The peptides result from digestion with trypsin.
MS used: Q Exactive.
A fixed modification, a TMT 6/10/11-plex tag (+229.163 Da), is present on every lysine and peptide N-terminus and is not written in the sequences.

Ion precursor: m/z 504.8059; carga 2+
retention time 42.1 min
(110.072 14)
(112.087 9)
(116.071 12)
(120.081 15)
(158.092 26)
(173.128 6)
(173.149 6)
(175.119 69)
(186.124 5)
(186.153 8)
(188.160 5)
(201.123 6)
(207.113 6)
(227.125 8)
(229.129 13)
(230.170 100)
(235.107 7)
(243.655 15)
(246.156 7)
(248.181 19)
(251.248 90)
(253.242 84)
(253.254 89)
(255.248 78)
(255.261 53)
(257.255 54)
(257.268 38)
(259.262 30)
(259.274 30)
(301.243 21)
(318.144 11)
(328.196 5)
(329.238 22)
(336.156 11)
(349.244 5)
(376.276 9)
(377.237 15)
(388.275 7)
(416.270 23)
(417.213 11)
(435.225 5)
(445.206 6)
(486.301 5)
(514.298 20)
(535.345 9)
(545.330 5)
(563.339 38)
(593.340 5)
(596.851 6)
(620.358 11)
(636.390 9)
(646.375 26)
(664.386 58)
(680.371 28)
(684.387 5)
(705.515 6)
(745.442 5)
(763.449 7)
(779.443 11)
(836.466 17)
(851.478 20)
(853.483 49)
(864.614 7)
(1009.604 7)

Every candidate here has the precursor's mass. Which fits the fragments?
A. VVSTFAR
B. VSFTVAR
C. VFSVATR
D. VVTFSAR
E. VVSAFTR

Final answer: B, VSFTVAR.

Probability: 0.99
What each peak is:
mz,ion
112.09,Imm-R-NH3
120.08,Imm-F
158.09,y1-NH3+
175.12,y1+
229.13,y2-NH3+
230.17,tag ion
246.16,y2+
301.24,a1+
318.14,int SFT-H2O
328.20,y3-NH3+
329.24,b1+
336.16,int SFT
388.28,a2+
416.27,b2+
435.23,int SFTV
535.35,a3+
545.33,b3-H2O+
563.34,b3+
593.34,y5+
636.39,a4+
646.38,b4-H2O+
664.39,b4+
680.37,y6+
745.44,b5-H2O+
763.45,b5+